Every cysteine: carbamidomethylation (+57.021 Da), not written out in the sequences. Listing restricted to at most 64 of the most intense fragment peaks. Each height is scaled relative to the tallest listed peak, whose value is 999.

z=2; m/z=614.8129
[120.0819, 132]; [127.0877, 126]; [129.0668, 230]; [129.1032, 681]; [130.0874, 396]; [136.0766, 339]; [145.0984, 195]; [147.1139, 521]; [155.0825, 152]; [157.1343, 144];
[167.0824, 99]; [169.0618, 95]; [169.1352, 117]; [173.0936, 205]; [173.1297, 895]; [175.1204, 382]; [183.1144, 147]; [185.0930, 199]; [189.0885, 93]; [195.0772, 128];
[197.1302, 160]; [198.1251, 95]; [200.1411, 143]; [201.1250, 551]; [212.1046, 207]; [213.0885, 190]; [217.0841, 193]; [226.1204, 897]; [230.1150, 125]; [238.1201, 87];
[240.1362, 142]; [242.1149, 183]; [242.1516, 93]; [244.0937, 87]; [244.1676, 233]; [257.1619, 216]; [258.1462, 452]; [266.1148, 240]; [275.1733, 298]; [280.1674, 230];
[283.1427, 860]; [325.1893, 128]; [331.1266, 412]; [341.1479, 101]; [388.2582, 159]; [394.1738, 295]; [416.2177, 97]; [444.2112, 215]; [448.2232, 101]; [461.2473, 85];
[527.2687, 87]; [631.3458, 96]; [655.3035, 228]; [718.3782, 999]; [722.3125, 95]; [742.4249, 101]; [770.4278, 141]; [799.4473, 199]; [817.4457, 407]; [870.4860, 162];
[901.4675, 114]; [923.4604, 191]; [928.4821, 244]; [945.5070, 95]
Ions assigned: 129.1032 -> y1-H2O | 130.0874 -> y1-NH3 | 147.1139 -> y1 | 169.0618 -> b2-H2O | 257.1619 -> y2-H2O | 258.1462 -> y2-NH3 | 266.1148 -> b3-H2O | 275.1733 -> y2 | 283.1427 -> internal-GPQ | 325.1893 -> internal-PQV | 331.1266 -> internal-SEN | 388.2582 -> y3 | 394.1738 -> b4-H2O | 444.2112 -> internal-QVSE | 631.3458 -> y5 | 718.3782 -> y6 | 817.4457 -> y7 | 928.4821 -> y8-NH3 | 945.5070 -> y8
Matches:
* EGPQVSENLQK - 99%
Theoretical neutral mass: 1227.6095 Da | Matched intensity: 43% | Bond coverage: 7 of 10 | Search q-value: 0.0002 | Protein match: Nuclear receptor coactivator 7 (NCOA7, Q8NI08) | Protein positions: 532-542 | Observed mass: 1227.611 Da | Residues whose order the peaks leave open: E1-P3, E7-N8

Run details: Derived from Homo sapiens. Sample conditions: strain: Jurkat clone E6-1; material: cells; medium: RPMI-1640 with 10% FBS. Proteins were cut into peptides with trypsin. The spectra were recorded on Q Exactive. Fragments with a clear isotope pattern were recalculated as singly charged ions.